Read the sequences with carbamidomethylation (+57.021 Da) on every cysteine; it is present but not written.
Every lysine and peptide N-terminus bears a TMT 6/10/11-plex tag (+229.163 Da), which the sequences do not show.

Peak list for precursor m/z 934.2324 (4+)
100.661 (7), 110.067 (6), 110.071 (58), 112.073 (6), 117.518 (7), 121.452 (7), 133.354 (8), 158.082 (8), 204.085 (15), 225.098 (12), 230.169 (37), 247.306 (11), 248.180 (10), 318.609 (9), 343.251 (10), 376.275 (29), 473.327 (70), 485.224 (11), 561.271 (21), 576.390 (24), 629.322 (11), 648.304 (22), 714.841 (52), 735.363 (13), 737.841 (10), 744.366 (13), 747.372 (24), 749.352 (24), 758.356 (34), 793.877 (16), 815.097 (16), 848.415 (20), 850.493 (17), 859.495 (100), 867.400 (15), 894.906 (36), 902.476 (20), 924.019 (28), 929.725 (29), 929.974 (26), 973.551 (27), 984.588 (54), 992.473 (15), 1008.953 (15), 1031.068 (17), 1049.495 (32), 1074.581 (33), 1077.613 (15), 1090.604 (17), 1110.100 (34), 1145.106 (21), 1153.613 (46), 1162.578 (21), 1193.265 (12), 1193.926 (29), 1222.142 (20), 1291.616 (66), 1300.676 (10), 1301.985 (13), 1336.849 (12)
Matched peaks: 110.071 (H immonium), 225.098 (int(HS)), 230.169 (whole tag), 376.275 (y1), 561.271 (b3), 576.390 (y3), 648.304 (b4), 714.841 (b12++), 747.372 (b5), 749.352 (b13-H2O++), 758.356 (b13++), 793.877 (b14++), 815.097 (y18+++), 848.415 (b6), 850.493 (y11-H2O++), 859.495 (y11++), 894.906 (b16++), 924.019 (y12++), 929.725 (precursor-H2O++++), 929.974 (precursor-NH3++++), 973.551 (y13++), 992.473 (b8), 1008.953 (b18++), 1031.068 (y14++), 1049.495 (b9), 1074.581 (y15++), 1077.613 (y7), 1110.100 (y16++), 1145.106 (y17-NH3++), 1153.613 (y17++), 1162.578 (b10), 1222.142 (y18++), 1291.616 (b11)
Top candidate: SEDSVTGSGLEHSASDVEPGKEESWVSIK - 99%
PTMs: only the fixed ones
Chemical formula: C152[13C]12H260N37[15N]3O58
Calculated mass: 3732.8939 Da
Share of listed intensity explained: 70%
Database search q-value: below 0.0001
Species: Felis catus

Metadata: Sample: Felis catus. Conditions of this sample: material: kidney cortex. Digested with trypsin. Instrument: Orbitrap Fusion Lumos.